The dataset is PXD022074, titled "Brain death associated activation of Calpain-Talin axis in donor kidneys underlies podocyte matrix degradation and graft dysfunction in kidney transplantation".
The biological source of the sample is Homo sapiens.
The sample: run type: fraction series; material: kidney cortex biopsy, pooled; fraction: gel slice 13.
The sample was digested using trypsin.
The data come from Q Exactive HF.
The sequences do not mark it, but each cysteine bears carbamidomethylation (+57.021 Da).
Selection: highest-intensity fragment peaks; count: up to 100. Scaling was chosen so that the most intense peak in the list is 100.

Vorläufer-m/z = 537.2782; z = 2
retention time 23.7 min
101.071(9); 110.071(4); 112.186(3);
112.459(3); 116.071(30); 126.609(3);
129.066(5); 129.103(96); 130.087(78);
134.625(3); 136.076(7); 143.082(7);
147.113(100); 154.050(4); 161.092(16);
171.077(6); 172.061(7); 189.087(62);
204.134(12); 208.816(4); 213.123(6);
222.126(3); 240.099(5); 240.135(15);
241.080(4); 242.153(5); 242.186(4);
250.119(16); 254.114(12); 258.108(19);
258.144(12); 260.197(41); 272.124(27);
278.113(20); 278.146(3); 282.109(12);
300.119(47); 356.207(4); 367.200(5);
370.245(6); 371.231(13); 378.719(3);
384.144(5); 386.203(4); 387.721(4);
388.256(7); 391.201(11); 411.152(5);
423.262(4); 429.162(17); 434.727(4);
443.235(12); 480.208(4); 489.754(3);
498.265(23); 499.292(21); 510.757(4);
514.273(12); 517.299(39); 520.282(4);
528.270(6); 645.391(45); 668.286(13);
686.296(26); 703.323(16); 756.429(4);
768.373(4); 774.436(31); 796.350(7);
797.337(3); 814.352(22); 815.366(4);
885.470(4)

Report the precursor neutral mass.
M = (m/z − 1.00728) × 2 = 1072.542 Da.

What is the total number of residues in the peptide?
8 residues long.

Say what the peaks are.
101.071 (immonium Q), 129.103 (y1-H2O), 130.087 (y1-NH3), 143.082 (a1), 147.113 (y1), 171.077 (b1), 240.099 (int. EQ-H2O), 240.135 (int. EK-H2O), 242.186 (y2-H2O), 258.108 (int. EQ), 258.144 (int. EK), 260.197 (y2), 272.124 (a2), 282.109 (b2-H2O), 300.119 (b2), 370.245 (y3-H2O), 371.231 (y3-NH3), 378.719 (y6-H2O++), 386.203 (int. KEQ), 387.721 (y6++), 388.256 (y3), 411.152 (b3-H2O), 429.162 (b3), 443.235 (y7-H2O++), 499.292 (y4-H2O), 517.299 (y4), 528.270 (precursor-H2O++), 645.391 (y5), 668.286 (b5-H2O), 686.296 (b5), 756.429 (y6-H2O), 774.436 (y6), 796.350 (b6-H2O), 797.337 (b6-NH3), 814.352 (b6), 885.470 (y7-H2O)

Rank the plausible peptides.
[Acetyl]-QEEKEQIK
Match confidence: good, 90%
Close rivals: none in contention

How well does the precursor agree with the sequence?
With a calculated m/z of 537.2773, the error comes to +1.7 ppm.